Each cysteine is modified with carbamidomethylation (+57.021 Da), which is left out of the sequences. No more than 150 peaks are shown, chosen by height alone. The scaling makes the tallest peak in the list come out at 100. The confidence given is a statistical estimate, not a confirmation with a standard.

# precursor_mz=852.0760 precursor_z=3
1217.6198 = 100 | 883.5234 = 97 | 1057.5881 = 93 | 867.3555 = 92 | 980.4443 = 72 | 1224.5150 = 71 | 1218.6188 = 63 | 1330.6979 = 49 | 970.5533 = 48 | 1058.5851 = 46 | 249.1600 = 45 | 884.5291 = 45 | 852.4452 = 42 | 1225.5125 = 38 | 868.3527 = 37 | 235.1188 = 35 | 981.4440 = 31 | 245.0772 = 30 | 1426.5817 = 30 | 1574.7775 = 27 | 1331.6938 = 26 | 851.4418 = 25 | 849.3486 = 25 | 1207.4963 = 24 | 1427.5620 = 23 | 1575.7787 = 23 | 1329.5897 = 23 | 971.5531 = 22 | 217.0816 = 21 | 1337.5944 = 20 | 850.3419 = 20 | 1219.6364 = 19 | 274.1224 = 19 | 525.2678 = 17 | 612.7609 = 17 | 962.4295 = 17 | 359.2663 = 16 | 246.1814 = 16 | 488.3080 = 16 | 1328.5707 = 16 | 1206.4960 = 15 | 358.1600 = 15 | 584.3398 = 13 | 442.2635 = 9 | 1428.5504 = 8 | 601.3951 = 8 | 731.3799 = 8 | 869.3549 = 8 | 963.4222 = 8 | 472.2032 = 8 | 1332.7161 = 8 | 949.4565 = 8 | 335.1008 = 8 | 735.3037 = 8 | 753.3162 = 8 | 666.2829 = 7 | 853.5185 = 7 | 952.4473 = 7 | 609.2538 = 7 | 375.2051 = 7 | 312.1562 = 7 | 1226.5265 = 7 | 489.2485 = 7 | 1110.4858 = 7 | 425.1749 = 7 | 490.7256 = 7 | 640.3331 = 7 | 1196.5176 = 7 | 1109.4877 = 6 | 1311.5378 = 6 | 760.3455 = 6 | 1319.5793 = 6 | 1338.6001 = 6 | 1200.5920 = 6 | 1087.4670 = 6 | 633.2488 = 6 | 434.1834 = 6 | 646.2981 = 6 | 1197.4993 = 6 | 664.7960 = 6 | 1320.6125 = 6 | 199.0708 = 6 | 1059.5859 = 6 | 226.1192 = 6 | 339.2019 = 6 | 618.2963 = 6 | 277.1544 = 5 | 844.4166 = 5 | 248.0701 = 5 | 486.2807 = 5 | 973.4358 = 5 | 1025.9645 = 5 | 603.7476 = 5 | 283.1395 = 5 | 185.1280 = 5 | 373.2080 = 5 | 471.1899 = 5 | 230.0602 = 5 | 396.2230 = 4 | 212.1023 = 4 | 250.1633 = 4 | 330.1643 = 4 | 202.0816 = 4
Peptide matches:
1. HPSATDGSNIN[+0.9840]EICSSPNALEIVK | 0.85
2. something else | 0.15
Modified residues: deamidation on N11
Bond coverage: 14 of 23
Species: Nezara viridula
Order not fixed by the main ion series: H1-P2, S3-G7, N11-E12, P17-A19, V23-K24
Labelled peaks: y2 +VK 246.1814, y3 +I 359.2663, y4 +E 488.3080, y5 +L 601.3951, y8 +PNA 883.5234, y8^2+ 442.2635, y9 +S 970.5533, y10 +S 1057.5881, y11 +C 1217.6198, y12 +I 1330.6979, y14 +N[+0.9840]E 1574.7775, b2 +HP 235.1188, b7 666.2829, b8 +S 753.3162, b9 +N 867.3555, b9^2+ 434.1834, b10 +I 980.4443, b10^2+ 490.7256, b12 +N[+0.9840]E 1224.5150, b12^2+ 612.7609, b13 +I 1337.5944, y11-NH3 1200.5920, b8-H2O 735.3037, b9-H2O 849.3486, b9-H2O^2+ 425.1749, b10-H2O 962.4295, b12-H2O 1206.4960, b12-NH3 1207.4963, b12-H2O^2+ 603.7476, b13-H2O 1319.5793, a10 952.4473, a12 1196.5176, int(AL) 185.1280, int(TD-H2O) 199.0708, int(SN) 202.0816, int(PN) 212.1023, int(TD) 217.0816, int(CS-H2O) 230.0602, int(N[+0.9840]E) 245.0772, int(CS) 248.0701, int(IC) 274.1224, int(PNA) 283.1395, int(CSS) 335.1008, int(IN[+0.9840]E) 358.1600, int(PNAL) 396.2230, int(NIN[+0.9840]E) 472.2032, int(PNALE) 525.2678, b9 isotope 868.3527, b9 2nd isotope 869.3549, y8 isotope 884.5291, y9 isotope 971.5531, b10 isotope 981.4440, y10 isotope 1058.5851, y10 2nd isotope 1059.5859, y11 isotope 1218.6188, b12 isotope 1225.5125, b12 2nd isotope 1226.5265, y12 isotope 1331.6938, b13 isotope 1338.6001, y14 isotope 1575.7787

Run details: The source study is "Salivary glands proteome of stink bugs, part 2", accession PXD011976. The sample was obtained from Nezara viridula. Salivary gland proteomes of two phytophagous stink bugs, the invasive brown marmorated stink bug and the native southern green stink bug, were characterised by LC-MS/MS to compare salivary protein functions relevant to plant-insect interactions. This part of the dataset holds the southern green stink bug sample. Recorded for this sample: material: salivary glands; sex and stage: mature female; extract: soluble protein extract, trypsin digest. Digestion protease: trypsin. Instrument = Q Exactive Plus.